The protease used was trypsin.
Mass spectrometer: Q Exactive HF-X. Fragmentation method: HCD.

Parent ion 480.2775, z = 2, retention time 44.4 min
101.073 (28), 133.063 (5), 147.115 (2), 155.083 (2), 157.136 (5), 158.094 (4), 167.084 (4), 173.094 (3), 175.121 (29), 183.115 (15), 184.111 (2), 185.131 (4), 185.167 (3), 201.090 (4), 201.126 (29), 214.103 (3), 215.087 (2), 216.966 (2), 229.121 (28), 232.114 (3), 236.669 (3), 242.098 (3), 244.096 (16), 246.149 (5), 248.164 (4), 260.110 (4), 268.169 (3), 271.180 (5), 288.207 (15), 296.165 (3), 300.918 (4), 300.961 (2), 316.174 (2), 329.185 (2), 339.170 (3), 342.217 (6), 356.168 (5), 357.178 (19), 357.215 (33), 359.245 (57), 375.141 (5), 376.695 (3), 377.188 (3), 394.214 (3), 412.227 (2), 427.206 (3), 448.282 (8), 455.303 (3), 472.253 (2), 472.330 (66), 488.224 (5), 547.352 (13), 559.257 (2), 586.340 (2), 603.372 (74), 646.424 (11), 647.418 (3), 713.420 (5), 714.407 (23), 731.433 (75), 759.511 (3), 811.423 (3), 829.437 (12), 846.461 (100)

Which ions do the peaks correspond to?
846.461 = y(7); 731.433 = y(6); 603.372 = y(5); 472.330 = y(4); 359.245 = y(3); 201.126 = a(2); 175.121 = y(1); 101.073 = imm Q; 229.121 = b(2); 714.407 = y(6)-NH3; 357.178 = b(3); 244.096 = internal DQ; 288.207 = y(2); 829.437 = y(7)-NH3; 342.217 = y(3)-NH3; 271.180 = y(2)-NH3; 157.136 = internal IA-CO; 488.224 = b(4); 375.141 = internal DQM; 158.094 = y(1)-NH3; 185.131 = internal IA; 260.110 = internal QM; 339.170 = b(3)-H2O; 455.303 = y(4)-NH3; 232.114 = internal QM-CO; 236.669 = y(4)++; 329.185 = a(3); 316.174 = internal MIA; 586.340 = y(5)-NH3

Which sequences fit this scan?
IDQMIALR [near certain]

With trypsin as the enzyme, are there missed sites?
Missed sites: 0.